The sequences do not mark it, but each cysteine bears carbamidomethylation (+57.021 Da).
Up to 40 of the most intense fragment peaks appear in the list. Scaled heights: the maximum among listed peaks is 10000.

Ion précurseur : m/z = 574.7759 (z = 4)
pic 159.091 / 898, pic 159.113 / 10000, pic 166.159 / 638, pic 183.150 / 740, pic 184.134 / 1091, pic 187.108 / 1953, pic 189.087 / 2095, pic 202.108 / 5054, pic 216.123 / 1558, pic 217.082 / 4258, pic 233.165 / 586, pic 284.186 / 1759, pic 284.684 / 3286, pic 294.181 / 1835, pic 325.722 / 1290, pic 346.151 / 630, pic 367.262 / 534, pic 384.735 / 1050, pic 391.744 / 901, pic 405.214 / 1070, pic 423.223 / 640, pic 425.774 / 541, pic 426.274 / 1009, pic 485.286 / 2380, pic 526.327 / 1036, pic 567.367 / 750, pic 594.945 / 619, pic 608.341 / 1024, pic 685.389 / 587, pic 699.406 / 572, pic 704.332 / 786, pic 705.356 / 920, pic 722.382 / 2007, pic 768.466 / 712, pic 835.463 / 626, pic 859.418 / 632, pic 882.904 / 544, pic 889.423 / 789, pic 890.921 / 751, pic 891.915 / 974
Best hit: SVSELPIMHQDWLNGKEFK and a potassium ion in place of a proton (+37.956 Da), position not fixed by the fragments
Confidence: about even
Precursor neutral mass: 2295.074 Da
Interpreted peaks:
  294.181 y2
  423.223 y3
  608.341 y5
  722.382 y6
  835.463 y7
  890.921 y14(2+)
  187.108 b2
  405.214 y3-H2O
  705.356 y6-NH3
  159.113 a2
  159.091 immonium W

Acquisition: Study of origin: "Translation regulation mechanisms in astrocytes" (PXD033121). Source organism: Mus musculus. Enzyme: trypsin. Fragment spectra were generated by HCD and measured on Q Exactive HF.